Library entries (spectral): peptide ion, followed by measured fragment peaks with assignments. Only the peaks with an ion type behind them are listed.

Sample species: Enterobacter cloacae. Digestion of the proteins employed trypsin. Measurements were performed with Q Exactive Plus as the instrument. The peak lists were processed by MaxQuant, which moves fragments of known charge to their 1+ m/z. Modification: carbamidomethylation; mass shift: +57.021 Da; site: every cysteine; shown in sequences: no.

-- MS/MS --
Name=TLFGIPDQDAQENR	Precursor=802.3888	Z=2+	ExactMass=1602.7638
Product m/z,int,Annotation
1072.467,100,y9
419.229,12,b4
187.144,10,a2
860.386,10,y7
215.139,10,b2
617.301,8,y5
401.219,8,b4-H2O
1242.572,7,y11
504.319,5,a5
1389.639,5,y12
1055.440,4,y9-NH3
120.081,4,immonium F
1185.553,3,y10
975.411,2,y8
318.182,2,internal LFG
362.208,2,b3
289.162,2,y2
514.303,2,b5-H2O
732.328,2,y6
958.384,2,y8-NH3
205.098,2,internal FG
391.235,2,a4
532.314,2,b5
175.119,2,y1
843.359,2,y7-NH3
197.129,2,b2-H2O
344.198,1,b3-H2O
418.206,1,y3
213.087,1,internal PD
Confidence: 0.99